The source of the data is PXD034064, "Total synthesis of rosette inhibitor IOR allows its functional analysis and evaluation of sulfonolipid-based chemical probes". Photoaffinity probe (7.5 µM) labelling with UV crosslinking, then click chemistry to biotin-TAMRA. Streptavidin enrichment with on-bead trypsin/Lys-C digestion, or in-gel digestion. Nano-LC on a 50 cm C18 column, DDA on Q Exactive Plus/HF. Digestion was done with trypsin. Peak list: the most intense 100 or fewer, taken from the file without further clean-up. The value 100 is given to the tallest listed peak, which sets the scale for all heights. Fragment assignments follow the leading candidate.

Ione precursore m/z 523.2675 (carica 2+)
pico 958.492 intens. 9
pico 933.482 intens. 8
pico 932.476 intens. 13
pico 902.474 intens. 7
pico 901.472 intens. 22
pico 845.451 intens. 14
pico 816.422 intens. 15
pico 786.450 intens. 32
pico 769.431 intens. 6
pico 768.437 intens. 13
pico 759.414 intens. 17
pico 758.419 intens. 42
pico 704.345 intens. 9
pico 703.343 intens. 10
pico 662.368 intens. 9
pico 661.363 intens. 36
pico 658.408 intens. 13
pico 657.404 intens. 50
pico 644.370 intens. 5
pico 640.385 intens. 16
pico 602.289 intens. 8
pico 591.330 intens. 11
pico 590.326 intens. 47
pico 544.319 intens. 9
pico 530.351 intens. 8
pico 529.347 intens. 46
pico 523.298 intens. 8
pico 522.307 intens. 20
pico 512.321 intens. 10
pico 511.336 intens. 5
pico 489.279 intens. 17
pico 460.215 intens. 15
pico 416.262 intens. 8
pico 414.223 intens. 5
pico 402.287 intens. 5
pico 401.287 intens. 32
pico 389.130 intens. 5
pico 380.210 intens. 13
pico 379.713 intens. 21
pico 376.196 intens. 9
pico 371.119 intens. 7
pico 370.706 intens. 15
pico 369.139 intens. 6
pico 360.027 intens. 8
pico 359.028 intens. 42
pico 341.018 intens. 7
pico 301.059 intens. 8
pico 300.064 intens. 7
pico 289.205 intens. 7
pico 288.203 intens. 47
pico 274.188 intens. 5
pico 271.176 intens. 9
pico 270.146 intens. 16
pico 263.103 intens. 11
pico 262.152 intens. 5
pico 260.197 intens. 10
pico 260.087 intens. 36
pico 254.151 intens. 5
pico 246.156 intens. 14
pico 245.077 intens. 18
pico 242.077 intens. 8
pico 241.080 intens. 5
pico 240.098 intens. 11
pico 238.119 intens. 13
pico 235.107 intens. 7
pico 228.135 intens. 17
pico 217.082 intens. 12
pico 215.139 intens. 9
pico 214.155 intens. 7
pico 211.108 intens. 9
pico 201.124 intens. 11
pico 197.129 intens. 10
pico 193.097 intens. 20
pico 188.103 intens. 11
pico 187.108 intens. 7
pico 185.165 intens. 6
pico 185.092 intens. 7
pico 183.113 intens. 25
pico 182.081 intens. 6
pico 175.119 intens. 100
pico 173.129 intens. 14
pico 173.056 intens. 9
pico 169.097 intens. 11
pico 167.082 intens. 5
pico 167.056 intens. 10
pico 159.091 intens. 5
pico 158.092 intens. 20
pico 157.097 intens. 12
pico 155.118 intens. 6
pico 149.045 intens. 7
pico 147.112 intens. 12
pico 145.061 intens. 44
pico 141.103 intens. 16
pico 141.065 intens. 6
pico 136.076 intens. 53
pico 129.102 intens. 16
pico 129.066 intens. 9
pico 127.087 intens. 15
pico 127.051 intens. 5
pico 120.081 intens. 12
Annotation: 175.12 y1+ +R, 288.20 y2+ +L, 401.29 y3+ +I, 529.35 y4+ +Q, 657.40 y5+ +Q, 786.45 y6+ +E, 901.47 y7+ +D, 958.49 y8+ +G, 145.06 b2+ +SG, 260.09 b3+ +D, 389.13 b4+ +E, 158.09 y1-NH3+, 271.18 y2-NH3+, 511.34 y4-H2O+, 512.32 y4-NH3+, 768.44 y6-H2O+, 127.05 b2-H2O+, 242.08 b3-H2O+, 371.12 b4-H2O+, 289.21 y2+ M+1, 402.29 y3+ M+1, 530.35 y4+ M+1, 658.41 y5+ M+1, 902.47 y7+ M+1
Shortlist: {"SGDEQQILR": 0.99}
PTMs: none
Precursor mass error: +0.4 ppm
Explained intensity: 35%
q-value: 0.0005
Measured neutral mass: 1044.520 Da
Probably co-isolated: LSSPATLNSR/2 at m/z 523.29, with 201.12 b2+, 262.15 y2+, 376.20 y3+, 489.28 y4+, 590.33 y5+, 661.36 y6+, 758.42 y7+, 845.45 y8+, 932.48 y9+